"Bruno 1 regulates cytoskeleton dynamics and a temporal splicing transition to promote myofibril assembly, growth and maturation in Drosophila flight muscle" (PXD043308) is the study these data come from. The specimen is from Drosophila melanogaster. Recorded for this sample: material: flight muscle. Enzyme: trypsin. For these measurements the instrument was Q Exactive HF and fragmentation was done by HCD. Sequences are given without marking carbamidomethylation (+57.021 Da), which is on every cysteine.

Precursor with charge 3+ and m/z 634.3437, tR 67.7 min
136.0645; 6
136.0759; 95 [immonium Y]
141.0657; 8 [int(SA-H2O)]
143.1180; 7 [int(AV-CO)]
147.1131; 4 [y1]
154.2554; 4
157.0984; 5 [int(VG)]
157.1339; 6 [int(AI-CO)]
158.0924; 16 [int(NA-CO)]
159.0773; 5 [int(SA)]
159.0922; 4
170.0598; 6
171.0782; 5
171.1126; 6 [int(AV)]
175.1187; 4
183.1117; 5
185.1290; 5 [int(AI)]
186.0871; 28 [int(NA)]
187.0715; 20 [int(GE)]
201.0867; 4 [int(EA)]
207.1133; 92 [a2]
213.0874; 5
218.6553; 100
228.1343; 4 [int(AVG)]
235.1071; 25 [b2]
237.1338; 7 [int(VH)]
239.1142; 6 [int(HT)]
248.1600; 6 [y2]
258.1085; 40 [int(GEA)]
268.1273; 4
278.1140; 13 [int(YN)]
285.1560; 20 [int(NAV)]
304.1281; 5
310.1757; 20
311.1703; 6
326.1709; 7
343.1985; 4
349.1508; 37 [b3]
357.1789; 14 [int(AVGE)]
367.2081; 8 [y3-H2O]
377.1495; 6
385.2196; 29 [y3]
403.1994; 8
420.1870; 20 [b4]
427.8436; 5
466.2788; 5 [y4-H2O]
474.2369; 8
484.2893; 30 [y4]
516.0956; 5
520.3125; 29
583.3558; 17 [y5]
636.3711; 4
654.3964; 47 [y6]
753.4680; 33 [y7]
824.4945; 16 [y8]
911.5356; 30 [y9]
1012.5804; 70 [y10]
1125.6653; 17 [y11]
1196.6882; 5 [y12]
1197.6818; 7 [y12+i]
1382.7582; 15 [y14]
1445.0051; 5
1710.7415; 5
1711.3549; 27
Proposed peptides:
#1 AYNAVGEAITSAVAVVHTK	almost certain
Modifications: none | Precursor mass error: +2.0 ppm | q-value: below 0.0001 | Organism: Drosophila melanogaster | Precursor neutral mass: 1900.009 Da | Residues the ladder does not order: A1-Y2, G6-E7